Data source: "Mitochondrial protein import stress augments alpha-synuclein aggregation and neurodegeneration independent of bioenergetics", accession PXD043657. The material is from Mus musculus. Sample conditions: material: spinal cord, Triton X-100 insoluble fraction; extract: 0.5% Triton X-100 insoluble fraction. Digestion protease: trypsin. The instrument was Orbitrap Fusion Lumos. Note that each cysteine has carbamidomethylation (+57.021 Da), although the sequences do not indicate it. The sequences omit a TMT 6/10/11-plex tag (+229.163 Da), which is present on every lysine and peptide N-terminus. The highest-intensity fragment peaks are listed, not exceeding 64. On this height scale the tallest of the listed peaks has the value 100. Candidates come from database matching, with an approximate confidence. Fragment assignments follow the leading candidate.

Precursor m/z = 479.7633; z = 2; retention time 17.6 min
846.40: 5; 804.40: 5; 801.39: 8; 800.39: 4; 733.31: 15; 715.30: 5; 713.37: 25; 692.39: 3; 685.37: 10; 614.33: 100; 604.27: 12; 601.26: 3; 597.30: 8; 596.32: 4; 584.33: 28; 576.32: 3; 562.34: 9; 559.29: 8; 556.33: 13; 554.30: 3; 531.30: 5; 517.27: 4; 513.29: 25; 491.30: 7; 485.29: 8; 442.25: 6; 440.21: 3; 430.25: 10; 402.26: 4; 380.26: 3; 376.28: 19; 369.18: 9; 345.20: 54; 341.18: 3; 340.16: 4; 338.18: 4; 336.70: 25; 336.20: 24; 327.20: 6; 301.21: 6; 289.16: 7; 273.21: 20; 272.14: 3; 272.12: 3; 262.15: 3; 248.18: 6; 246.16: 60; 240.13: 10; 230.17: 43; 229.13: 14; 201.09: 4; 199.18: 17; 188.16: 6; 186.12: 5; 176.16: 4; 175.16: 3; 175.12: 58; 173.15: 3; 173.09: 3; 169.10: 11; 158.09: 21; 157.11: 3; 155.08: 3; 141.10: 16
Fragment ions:
175.12 y1+ +R
246.16 y2+ +A
517.27 y5+ +AAE
614.33 y6+ +P
345.20 b1+ +D
442.25 b2+ +P
513.29 b3+ +A
584.33 b4+ +A
713.37 b5+ +E
157.11 y1-H2O+
158.09 y1-NH3+
229.13 y2-NH3+
596.32 y6-H2O+
597.30 y6-NH3+
485.29 a3+
556.33 a4+
685.37 a5+
141.10 PA-CO internal
169.10 PA internal
173.09 AE-CO internal
201.09 AE internal
240.13 PAA internal
272.12 AAE internal
369.18 PAAE internal
440.21 PAAEA internal
230.17 tag ion
Best candidate: DPAAEAR - almost certain, 99%
Modifications: only the fixed ones
Molecular formula: C37[13C]4H68N11[15N]O14
Calculated monoisotopic mass: 957.5082 Da
Precursor mass error: +4.0 ppm
Backbone bonds with an ion: 6 of 6
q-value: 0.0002
Source protein: Dolichyl-diphosphooligosaccharide--protein glycosyltransferase subunit 1 (Rpn1, Q91YQ5)
Residues the ladder does not order: none